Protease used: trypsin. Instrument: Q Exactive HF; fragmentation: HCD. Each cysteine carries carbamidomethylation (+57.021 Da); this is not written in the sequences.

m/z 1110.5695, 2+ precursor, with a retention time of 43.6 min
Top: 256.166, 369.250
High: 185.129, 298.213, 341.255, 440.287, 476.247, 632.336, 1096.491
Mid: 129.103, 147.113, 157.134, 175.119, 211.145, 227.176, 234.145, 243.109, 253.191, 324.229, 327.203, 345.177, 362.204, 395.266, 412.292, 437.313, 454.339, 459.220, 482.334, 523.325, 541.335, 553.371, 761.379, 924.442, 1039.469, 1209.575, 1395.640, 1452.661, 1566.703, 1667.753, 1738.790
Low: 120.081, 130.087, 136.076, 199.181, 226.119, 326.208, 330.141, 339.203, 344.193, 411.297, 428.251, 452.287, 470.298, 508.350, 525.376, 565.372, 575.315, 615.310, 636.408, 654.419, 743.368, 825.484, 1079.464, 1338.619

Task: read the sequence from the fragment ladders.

A precursor at m/z 1110.5695 with charge 2+ means a neutral mass of 2219.124 Da.

y series, C-terminal end first, starting from the mass of water plus a proton (19.018):
y1 147.113: +128.095 = K
y2 234.145: +87.032 = S
y3 362.204: +128.059 = Q
y4 476.247: +114.043 = N
y5 575.315: +99.068 = V
y6 632.336: +57.021 = G
y7 761.379: +129.043 = E
y8 924.442: +163.063 = Y
y9 1039.469: +115.027 = D
y10 1096.491: +57.022 = G
y11 1209.575: +113.084 = L/I
y12 1338.619: +129.044 = E
y13 1395.640: +57.021 = G
y14 1452.661: +57.021 = G
y15 1566.703: +114.042 = N
y16 1667.753: +101.050 = T
y17 1738.790: +71.037 = A
From the end of the y ladder to the whole peptide (MH+): 481.34 = a stretch of undetermined residues

b ladder, starting at 1.007 for a proton, read from the N-terminus:
b2 185.129: +184.122 = a gap that could be A + L/I
b3 256.166: +71.037 = A
b4 369.250: +113.084 = L/I
b5 482.334: +113.084 = L/I
b6 553.371: +71.037 = A
b7 654.419: +101.048 = T
b9 825.484: +171.065 = a gap that could be G + N

Sequence with mass gaps: [184.122 Da]ALLATNGGELGDYEGVNQSK. L stands for leucine or isoleucine, which have the same mass.

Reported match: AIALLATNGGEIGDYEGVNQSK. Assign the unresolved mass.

- AI: calculated 184.121, observed 184.122
Calculated mass 2219.107 Da; observed 2219.124 Da.

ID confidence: confident, 99%
What each peak is: y(1)+ (147.113) | y(2)+ (234.145) | y(3)+ (362.204) | y(4)+ (476.247) | y(5)+ (575.315) | y(6)+ (632.336) | y(7)+ (761.379) | y(8)+ (924.442) | y(9)+ (1039.469) | y(10)+ (1096.491) | y(11)+ (1209.575) | y(12)+ (1338.619) | y(13)+ (1395.640) | y(14)+ (1452.661) | y(15)+ (1566.703) | y(16)+ (1667.753) | y(17)+ (1738.790) | b(2)+ (185.129) | b(3)+ (256.166) | b(4)+ (369.250) | b(5)+ (482.334) | b(6)+ (553.371) | b(7)+ (654.419) | b(9)+ (825.484) | y(1)-H2O+ (129.103) | y(1)-NH3+ (130.087) | y(3)-H2O+ (344.193) | y(3)-NH3+ (345.177) | y(4)-NH3+ (459.220) | y(6)-NH3+ (615.310) | y(7)-H2O+ (743.368) | y(10)-NH3+ (1079.464) | b(7)-H2O+ (636.408) | a(2)+ (157.134) | a(4)+ (341.255) | a(5)+ (454.339) | a(6)+ (525.376) | int(LL-CO) (199.181) | int(LL) (227.176) | int(NQ) (243.109) | int(IAL) (298.213) | int(NQS) (330.141) | int(IALL) (411.297) | Imm-Y (136.076)